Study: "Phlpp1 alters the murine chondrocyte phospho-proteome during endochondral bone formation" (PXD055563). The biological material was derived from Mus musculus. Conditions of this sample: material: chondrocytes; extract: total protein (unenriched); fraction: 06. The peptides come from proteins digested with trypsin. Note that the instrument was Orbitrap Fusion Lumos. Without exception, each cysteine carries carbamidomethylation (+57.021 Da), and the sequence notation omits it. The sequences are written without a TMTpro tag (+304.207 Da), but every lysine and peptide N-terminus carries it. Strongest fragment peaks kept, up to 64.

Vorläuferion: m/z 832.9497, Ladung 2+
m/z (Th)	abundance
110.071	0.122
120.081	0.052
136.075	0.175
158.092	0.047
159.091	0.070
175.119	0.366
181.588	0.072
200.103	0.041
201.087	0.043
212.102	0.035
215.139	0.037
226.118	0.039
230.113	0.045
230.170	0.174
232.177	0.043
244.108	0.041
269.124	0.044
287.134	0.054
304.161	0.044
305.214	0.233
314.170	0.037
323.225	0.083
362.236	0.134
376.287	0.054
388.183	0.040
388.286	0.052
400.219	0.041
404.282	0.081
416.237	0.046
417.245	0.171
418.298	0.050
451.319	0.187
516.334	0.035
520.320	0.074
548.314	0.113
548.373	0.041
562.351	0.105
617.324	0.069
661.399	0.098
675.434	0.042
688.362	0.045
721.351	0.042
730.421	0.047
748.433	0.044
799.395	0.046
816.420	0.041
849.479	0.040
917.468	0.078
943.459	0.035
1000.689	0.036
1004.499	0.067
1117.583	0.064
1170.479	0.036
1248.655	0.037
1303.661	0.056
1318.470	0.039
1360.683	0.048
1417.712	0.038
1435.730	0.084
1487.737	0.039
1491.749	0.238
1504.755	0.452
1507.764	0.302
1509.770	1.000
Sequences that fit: {"GWLSTQAAELER": 0.99}
Modified residues: only the fixed ones
Molecular formula: C67[13C]7H118N18[15N]2O23
Share of listed intensity explained: 34%
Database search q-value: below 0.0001
Precursor neutral mass: 1663.885 Da
Stretches of unproven order: A8-E9
Peak assignments:
m/z 158.09: y1-17
m/z 159.09: imm(W)
m/z 175.12: y1
m/z 287.13: y2-17
m/z 304.16: y2
m/z 305.21: tag ion
m/z 314.17: internal AEL
m/z 362.24: b1
m/z 388.18: internal STQA
m/z 400.22: y3-17
m/z 417.25: y3
m/z 520.32: a2
m/z 548.31: b2
m/z 617.32: y5
m/z 661.40: b3
m/z 688.36: y6
m/z 730.42: b4-18
m/z 748.43: b4
m/z 799.40: y7-17
m/z 816.42: y7
m/z 849.48: b5
m/z 917.47: y8
m/z 1004.50: y9
m/z 1117.58: y10
m/z 1248.66: b9
m/z 1303.66: y11